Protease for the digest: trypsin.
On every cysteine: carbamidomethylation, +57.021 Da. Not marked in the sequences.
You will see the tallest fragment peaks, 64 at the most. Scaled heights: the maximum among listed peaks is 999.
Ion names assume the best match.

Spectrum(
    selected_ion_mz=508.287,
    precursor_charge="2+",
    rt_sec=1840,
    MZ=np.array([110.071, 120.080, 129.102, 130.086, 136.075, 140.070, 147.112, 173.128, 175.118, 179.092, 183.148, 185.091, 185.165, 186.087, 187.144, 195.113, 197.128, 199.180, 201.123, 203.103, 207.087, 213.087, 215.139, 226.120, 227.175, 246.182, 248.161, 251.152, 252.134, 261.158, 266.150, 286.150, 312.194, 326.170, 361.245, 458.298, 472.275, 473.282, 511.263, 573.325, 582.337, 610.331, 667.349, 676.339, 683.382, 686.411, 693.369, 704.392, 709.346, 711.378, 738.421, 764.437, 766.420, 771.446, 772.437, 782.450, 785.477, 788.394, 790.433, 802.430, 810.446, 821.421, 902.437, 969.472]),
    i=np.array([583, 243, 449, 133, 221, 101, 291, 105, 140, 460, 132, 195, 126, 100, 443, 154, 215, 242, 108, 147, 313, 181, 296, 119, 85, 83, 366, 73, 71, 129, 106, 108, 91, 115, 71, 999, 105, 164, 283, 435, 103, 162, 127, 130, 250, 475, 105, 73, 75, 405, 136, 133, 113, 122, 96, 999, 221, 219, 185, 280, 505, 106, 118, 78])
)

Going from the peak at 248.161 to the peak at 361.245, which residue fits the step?
Measured gap 113.084 versus residue mass 113.084: a match to leucine or isoleucine (L/I).

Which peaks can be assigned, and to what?
129.102 y1-H2O, 130.086 y1-NH3, 147.112 y1, 203.103 a2, 213.087 b2-H2O, 248.161 y2, 312.194 PIT internal, 326.170 LDP internal, 361.245 y3, 458.298 y4, 573.325 y5, 686.411 y6, 785.477 y7

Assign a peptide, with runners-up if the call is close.
  ETVLDPITK | 0.99